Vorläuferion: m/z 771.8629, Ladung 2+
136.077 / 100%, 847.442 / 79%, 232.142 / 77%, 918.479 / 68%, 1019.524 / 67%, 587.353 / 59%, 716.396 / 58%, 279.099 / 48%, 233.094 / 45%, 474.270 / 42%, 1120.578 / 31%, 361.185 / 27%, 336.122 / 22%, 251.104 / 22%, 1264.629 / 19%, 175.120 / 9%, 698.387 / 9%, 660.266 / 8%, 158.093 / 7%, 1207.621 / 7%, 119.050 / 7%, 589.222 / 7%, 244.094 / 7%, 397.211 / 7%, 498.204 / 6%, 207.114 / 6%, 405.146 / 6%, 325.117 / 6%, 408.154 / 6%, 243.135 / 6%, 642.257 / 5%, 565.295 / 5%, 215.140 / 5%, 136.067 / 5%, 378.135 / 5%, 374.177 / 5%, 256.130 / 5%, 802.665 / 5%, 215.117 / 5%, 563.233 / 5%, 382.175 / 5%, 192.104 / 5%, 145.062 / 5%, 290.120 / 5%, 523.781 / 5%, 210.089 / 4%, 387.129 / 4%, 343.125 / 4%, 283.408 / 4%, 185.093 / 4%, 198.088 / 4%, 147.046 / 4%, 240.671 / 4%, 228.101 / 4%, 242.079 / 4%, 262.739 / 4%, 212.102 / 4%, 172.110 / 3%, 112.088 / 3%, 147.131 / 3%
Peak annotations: R-NH3 immonium 112.088, Y immonium 136.077, internal GS 145.062, y1-NH3 158.093, y1 175.120, y2-NH3 215.117, internal EI-CO 215.140, y2 232.142, internal EI 243.135, a2 251.104, b2 279.099, b3 336.122, y3 361.185, internal MEI 374.177, b4-H2O 405.146, y4 474.270, y5 587.353, y6-H2O 698.387, y6 716.396, y7 847.442, y8 918.479, y9 1019.524, y10 1120.578, y12 1264.629
Assignment: YDGSTTAMEILQ[Deamidated]GR - confident
Modifications: deamidation on Q12; Molecular formula: C64H103N17O25S; Theoretical neutral mass: 1541.7032 Da; Mass error: +5.2 ppm; Intensity explained: 78%; Backbone bonds with an ion: 12 of 13; Protein match: WW domain-containing oxidoreductase (WWOX, Q9NZC7); Position in protein: 107-120; Residues the ladder does not order: Y1-D2

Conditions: Organism: Homo sapiens. Proteins were digested with trypsin. Peptide fragmentation: HCD.